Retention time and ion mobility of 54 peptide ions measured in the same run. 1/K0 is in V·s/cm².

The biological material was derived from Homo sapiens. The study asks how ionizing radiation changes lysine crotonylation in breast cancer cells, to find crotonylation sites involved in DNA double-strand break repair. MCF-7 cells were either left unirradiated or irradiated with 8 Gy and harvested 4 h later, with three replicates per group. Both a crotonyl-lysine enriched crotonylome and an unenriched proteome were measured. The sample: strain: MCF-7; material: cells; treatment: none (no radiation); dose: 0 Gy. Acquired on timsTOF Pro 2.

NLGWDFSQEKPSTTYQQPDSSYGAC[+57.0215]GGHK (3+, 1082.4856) RT 36.2 min; 1/K0 = 1.073
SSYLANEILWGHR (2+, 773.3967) RT 43.8 min; 1/K0 = 1.060
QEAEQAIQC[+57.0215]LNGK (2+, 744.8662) RT 18.9 min; 1/K0 = 1.002
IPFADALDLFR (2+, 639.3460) RT 80.8 min; 1/K0 = 0.955
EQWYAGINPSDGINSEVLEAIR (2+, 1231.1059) RT 76.4 min; 1/K0 = 1.332
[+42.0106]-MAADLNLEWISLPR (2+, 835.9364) RT 57.5 min; 1/K0 = 1.089
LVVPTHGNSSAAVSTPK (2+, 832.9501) RT 14.2 min; 1/K0 = 1.138
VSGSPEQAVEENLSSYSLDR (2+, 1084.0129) RT 52.8 min; 1/K0 = 1.212
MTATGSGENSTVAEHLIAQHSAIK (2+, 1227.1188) RT 28.3 min; 1/K0 = 1.346
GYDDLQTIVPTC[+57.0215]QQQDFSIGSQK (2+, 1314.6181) RT 57.5 min; 1/K0 = 1.318
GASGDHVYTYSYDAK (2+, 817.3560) RT 11.2 min; 1/K0 = 1.077
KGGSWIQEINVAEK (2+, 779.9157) RT 33.8 min; 1/K0 = 1.031
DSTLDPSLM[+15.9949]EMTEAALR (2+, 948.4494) RT 68.0 min; 1/K0 = 1.141
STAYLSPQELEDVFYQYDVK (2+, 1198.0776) RT 80.4 min; 1/K0 = 1.283
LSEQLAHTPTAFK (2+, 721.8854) RT 21.5 min; 1/K0 = 1.041
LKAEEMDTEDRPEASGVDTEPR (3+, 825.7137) RT 15.7 min; 1/K0 = 0.970
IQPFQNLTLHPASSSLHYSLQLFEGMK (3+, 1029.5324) RT 74.8 min; 1/K0 = 1.101
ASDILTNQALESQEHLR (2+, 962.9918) RT 31.3 min; 1/K0 = 1.188
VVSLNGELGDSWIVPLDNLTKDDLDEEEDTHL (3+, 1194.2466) RT 82.7 min; 1/K0 = 1.108
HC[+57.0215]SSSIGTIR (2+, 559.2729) RT 3.4 min; 1/K0 = 0.888
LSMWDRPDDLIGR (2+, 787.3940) RT 47.3 min; 1/K0 = 1.070
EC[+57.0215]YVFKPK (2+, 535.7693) RT 9.4 min; 1/K0 = 0.891
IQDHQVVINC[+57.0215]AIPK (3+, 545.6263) RT 23.6 min; 1/K0 = 0.837
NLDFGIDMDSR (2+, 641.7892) RT 48.3 min; 1/K0 = 0.942
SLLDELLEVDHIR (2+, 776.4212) RT 79.0 min; 1/K0 = 1.084
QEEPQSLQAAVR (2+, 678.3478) RT 16.2 min; 1/K0 = 0.951
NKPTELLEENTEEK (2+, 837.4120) RT 14.3 min; 1/K0 = 1.060
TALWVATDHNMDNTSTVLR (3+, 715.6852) RT 43.5 min; 1/K0 = 0.904
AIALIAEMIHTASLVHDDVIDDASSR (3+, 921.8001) RT 81.9 min; 1/K0 = 1.068
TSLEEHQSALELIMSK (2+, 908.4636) RT 45.8 min; 1/K0 = 1.138
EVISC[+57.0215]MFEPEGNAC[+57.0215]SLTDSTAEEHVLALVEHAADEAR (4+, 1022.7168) RT 80.6 min; 1/K0 = 1.191
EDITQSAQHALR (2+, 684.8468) RT 15.9 min; 1/K0 = 0.990
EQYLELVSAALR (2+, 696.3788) RT 66.1 min; 1/K0 = 0.977
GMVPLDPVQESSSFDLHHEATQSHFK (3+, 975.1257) RT 42.8 min; 1/K0 = 1.068
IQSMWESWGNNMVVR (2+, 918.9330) RT 61.3 min; 1/K0 = 1.124
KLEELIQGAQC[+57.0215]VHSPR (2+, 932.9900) RT 23.8 min; 1/K0 = 1.225
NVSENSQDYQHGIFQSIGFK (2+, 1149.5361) RT 48.6 min; 1/K0 = 1.280
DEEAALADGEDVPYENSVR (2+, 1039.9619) RT 40.8 min; 1/K0 = 1.171
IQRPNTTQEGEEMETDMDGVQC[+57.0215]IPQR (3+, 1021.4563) RT 34.5 min; 1/K0 = 1.043
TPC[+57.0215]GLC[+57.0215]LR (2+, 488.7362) RT 16.7 min; 1/K0 = 0.845
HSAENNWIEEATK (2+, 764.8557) RT 19.7 min; 1/K0 = 1.023
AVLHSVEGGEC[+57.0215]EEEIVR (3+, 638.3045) RT 23.3 min; 1/K0 = 0.868
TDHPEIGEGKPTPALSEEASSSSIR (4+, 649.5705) RT 23.1 min; 1/K0 = 0.985
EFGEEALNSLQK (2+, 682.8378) RT 36.2 min; 1/K0 = 0.968
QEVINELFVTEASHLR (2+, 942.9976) RT 58.3 min; 1/K0 = 1.228
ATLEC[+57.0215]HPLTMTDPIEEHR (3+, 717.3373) RT 30.6 min; 1/K0 = 0.924
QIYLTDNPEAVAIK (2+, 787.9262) RT 44.3 min; 1/K0 = 1.077
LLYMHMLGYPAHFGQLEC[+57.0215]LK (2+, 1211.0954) RT 62.9 min; 1/K0 = 1.331
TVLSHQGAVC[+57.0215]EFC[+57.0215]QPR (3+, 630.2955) RT 20.2 min; 1/K0 = 0.818
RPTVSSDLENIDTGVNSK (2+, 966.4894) RT 25.0 min; 1/K0 = 1.155
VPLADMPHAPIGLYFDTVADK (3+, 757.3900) RT 70.6 min; 1/K0 = 0.961
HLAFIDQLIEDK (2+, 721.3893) RT 58.1 min; 1/K0 = 1.034
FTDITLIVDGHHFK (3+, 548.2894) RT 43.4 min; 1/K0 = 0.845
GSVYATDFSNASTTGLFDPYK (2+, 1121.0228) RT 61.8 min; 1/K0 = 1.256